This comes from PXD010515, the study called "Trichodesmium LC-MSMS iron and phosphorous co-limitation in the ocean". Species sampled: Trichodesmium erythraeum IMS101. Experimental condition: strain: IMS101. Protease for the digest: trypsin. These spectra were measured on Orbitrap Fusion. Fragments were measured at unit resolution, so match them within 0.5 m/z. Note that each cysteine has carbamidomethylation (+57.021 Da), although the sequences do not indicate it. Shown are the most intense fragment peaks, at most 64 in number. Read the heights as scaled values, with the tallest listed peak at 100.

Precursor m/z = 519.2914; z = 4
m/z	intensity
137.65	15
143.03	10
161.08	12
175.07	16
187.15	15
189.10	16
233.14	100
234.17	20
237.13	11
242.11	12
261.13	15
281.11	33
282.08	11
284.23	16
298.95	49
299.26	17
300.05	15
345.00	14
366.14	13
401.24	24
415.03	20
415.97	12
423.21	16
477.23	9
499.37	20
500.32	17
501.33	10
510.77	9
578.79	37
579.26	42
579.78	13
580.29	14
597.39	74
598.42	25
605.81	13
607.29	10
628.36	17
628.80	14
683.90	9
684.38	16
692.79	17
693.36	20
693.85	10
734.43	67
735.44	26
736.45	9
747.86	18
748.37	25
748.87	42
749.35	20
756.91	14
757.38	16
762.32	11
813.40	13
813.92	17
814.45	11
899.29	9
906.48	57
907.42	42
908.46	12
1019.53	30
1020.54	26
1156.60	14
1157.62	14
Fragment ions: 175.07 [y1], 233.14 [a2], 261.13 [b2], 299.26 [y5 2+], 401.24 [y3], 500.32 [y4], 510.77 [y9 2+], 579.26 [y10 2+], 597.39 [y5], 598.42 [y5 M+1], 628.36 [y11 2+], 693.36 [y12 2+], 734.43 [y6], 735.44 [y6 M+1], 757.38 [y13 2+], 813.92 [y14 2+], 906.48 [y8], 1019.53 [y9], 1156.60 [y10]
Best hit: FISTLQEVHIGDHPVLIR
How sure: 0.99
Runners-up: -
Formula: C95H152N26O26
Monoisotopic mass: 2073.1371 Da
Error: -0.3 ppm
Matched intensity: 44%
Observed mass: 2073.136 Da
Residues whose order the peaks leave open: F1-I2, S3-T4, G11-D12